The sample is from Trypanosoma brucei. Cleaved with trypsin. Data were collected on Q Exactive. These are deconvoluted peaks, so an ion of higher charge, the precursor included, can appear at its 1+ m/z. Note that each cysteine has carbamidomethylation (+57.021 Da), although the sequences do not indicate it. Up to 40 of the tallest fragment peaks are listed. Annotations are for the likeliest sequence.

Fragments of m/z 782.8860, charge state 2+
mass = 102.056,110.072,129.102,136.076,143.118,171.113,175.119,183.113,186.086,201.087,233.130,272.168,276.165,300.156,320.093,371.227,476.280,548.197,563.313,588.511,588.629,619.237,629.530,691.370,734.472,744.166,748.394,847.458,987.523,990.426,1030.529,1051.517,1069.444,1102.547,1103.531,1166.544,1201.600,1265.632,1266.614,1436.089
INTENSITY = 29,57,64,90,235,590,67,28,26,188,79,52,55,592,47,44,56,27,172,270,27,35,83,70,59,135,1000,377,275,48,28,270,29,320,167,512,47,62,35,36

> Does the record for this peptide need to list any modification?
Yes, this peptide has oxidation on M7.

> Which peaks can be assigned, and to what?
102.06 → immonium E
143.12 → a2
171.11 → b2
175.12 → y1
186.09 → internal GQ
201.09 → internal AE
276.17 → y2
300.16 → b3
476.28 → y4
563.31 → y5
691.37 → y6
748.39 → y7
847.46 → y8
987.52 → y10-CH4SO
1051.52 → y10
1102.55 → y11-CH4SO
1166.54 → y11
1265.63 → y12

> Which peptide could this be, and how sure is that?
{"VAEVDGM[Oxidation]VGQSSLTR": "99%"}

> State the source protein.
Phosphoinositide-binding protein, putative (Tb09.211.4240, Q38D86), residues 237 to 251.

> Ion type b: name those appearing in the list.
b2 and b3.